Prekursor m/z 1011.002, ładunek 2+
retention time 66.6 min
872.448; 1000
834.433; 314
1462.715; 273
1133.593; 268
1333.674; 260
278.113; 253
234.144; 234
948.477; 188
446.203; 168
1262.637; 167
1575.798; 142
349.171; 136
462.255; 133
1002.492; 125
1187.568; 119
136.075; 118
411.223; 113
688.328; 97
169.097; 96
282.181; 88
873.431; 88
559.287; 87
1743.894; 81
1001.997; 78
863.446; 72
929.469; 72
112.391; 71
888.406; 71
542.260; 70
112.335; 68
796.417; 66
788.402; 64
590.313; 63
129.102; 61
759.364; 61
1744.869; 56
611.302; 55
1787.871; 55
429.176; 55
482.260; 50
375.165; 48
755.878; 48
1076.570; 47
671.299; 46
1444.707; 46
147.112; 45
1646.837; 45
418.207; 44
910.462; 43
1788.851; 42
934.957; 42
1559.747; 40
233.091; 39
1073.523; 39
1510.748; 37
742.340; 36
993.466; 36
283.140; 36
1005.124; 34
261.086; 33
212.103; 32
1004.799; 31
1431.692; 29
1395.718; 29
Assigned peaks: 129.10 -> y1-H2O; 136.08 -> imm Y; 147.11 -> y1; 169.10 -> internal PA; 212.10 -> internal NP; 234.14 -> y2; 261.09 -> b2-NH3; 278.11 -> b2; 282.18 -> internal PAL; 283.14 -> internal NPA; 349.17 -> y3; 375.17 -> b3; 411.22 -> internal PALE; 418.21 -> a4; 429.18 -> b4-NH3; 446.20 -> b4; 462.26 -> y4; 482.26 -> internal PALEA; 542.26 -> b5-NH3; 559.29 -> b5; 590.31 -> y5; 611.30 -> internal PALEAE; 671.30 -> b6-NH3; 688.33 -> b6; 742.34 -> b7-NH3; 759.36 -> b7; 788.40 -> y14++; 834.43 -> y7; 863.45 -> y16-H2O++; 872.45 -> y16++; 888.41 -> b8; 929.47 -> y17++; 948.48 -> y8; 1002.00 -> precursor-H2O++; 1002.49 -> precursor-NH3++; 1073.52 -> b10; 1076.57 -> y9; 1133.59 -> y10; 1187.57 -> b11; 1262.64 -> y11; 1333.67 -> y12; 1431.69 -> b13; 1444.71 -> y13-H2O; 1462.72 -> y13; 1559.75 -> b14; 1575.80 -> y14; 1646.84 -> y15; 1743.89 -> y16; 1787.87 -> b16
Top hit: YNPALEAEGKNPFQLDSK 99%
Modified residues: none
Calculated mass: 2019.9902 Da
Backbone bonds with an ion: 16 of 17
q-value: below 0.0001
Observed mass: 2019.989 Da

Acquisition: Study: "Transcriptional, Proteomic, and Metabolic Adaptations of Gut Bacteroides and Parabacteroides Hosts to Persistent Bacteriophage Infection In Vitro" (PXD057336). Enzyme: trypsin. Data were collected with HCD fragmentation on Orbitrap Exploris 480.